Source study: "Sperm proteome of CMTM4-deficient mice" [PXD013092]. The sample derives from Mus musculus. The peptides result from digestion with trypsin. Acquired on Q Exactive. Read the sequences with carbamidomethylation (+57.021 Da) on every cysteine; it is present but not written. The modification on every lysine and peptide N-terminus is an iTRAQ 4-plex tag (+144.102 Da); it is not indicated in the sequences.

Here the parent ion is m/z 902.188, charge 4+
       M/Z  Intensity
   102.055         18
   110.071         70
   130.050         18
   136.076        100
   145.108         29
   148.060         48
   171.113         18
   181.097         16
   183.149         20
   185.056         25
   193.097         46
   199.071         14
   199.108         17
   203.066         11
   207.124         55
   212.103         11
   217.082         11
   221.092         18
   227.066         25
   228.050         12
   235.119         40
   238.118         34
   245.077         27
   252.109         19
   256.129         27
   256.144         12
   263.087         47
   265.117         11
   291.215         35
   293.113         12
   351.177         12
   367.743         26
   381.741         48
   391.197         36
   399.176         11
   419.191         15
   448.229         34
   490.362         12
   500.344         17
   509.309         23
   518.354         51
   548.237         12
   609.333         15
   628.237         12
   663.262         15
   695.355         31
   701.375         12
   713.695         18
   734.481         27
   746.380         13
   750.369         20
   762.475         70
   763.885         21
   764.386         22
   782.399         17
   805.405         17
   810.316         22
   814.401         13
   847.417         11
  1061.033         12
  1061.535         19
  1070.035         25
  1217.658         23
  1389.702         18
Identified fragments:
m/z 102.055: imm. E
m/z 110.071: imm. H
m/z 130.050: y1-H2O
m/z 136.076: imm. Y
m/z 145.108: cleaved tag
m/z 148.060: y1
m/z 171.113: internal PT-CO
m/z 181.097: internal PT-H2O
m/z 193.097: internal GY-CO
m/z 199.108: internal PT
m/z 207.124: internal PH-CO
m/z 212.103: internal NP
m/z 221.092: internal GY
m/z 235.119: internal PH
m/z 238.118: internal PTG-H2O
m/z 245.077: y2-H2O
m/z 252.109: internal HN
m/z 256.129: internal PTG
m/z 263.087: y2
m/z 265.117: internal YE-CO
m/z 293.113: internal YE
m/z 351.177: internal HVN
m/z 381.741: b4 2+
m/z 399.176: internal FHN
m/z 419.191: internal PTGY
m/z 448.229: internal NPHV
m/z 490.362: a2
m/z 500.344: b2-H2O
m/z 518.354: b2
m/z 548.237: internal PTGYE
m/z 609.333: b8 2+
m/z 628.237: internal PWGDGN[Deamidated]
m/z 663.262: internal PTGYED
m/z 695.355: b10 2+
m/z 713.695: b16 3+
m/z 734.481: a4
m/z 762.475: b4
m/z 763.885: b11 2+
m/z 764.386: b11 2+ isotope
m/z 805.405: b12-H2O 2+
m/z 810.316: y7
m/z 814.401: b12 2+
m/z 1061.033: b16-H2O 2+
m/z 1061.535: b16-H2O 2+ isotope
m/z 1070.035: b16 2+
m/z 1217.658: b8
m/z 1389.702: b10
ID: TKPFPWGDGN[Deamidated]HTLFHNPHVNPLPTGYEDE
Confidence: 0.85
Intensity explained: 80%
Bond coverage: 10 of 28
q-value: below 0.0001
Species: Mus musculus